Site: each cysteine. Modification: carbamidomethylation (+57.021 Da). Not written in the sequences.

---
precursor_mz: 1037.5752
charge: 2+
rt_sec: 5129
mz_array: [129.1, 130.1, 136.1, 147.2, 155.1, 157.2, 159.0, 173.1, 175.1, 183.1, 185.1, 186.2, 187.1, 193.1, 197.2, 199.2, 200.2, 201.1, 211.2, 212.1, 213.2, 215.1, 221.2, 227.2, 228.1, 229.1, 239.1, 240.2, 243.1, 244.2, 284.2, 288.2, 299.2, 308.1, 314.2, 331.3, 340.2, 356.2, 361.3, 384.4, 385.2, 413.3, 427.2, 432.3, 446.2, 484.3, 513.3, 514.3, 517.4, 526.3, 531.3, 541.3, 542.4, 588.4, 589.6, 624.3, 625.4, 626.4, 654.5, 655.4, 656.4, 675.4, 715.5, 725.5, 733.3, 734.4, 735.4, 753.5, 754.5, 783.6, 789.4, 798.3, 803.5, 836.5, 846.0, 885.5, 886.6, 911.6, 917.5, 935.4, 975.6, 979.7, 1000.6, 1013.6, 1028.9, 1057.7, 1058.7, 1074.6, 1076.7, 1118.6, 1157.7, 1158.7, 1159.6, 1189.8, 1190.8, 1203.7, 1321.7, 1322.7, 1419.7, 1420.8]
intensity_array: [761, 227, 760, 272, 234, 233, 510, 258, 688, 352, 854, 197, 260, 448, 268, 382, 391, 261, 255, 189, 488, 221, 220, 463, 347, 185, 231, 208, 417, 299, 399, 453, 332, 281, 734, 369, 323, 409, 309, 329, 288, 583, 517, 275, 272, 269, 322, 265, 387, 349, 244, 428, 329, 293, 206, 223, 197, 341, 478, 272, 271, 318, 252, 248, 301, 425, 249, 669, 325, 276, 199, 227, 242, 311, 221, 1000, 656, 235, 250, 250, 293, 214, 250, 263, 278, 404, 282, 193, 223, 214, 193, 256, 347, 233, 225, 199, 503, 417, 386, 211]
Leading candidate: KVALELVYTGDPISAADALK - firm
PTMs: none | Calculated mass: 2073.1358 Da | Matched intensity: 34% | Bonds covered: 14 of 19 | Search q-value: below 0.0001 | Neutral mass: 2073.136 Da
Peak annotations:
| m/z | ion |
|---|---|
| 885.5 | y9 |
| 129.1 | y1-H2O |
| 136.1 | imm Y |
| 753.5 | b7 |
| 886.6 | y9 M+1 |
| 1321.7 | y13 |
| 654.5 | b6 |
| 541.3 | b5 |
| 1322.7 | y13 M+1 |
| 1057.7 | y11 |
| 200.2 | a2 |
| 517.4 | y5 |
| 331.3 | y3 |
| 299.2 | b3 |
| 384.4 | a4 |
| 754.5 | b7 M+1 |
| 675.4 | y7 |
| 588.4 | y6 |
| 1058.7 | y11 M+1 |
| 1028.9 | prec-H2O++ |
| 446.2 | y4 |
| 147.2 | y1 |
| 1158.7 | y12 |
| 211.2 | b2-NH3 |
| 1000.6 | y10 or b9-NH3 |
| 725.5 | a7 |
| 1189.8 | b11 |
| 1420.8 | y14 |
| 1074.6 | b10 |

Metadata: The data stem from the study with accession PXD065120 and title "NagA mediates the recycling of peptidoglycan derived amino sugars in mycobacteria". Sample from Mycolicibacterium smegmatis. Conditions of this sample: material: whole cells; medium: Middlebrook 7H9; time: mid-exponential phase (OD600 0.8); genotype: nagA deletion mutant. The protease here was trypsin. These spectra were measured on Orbitrap Fusion. MS2 resolution: low (0.5 m/z tolerance).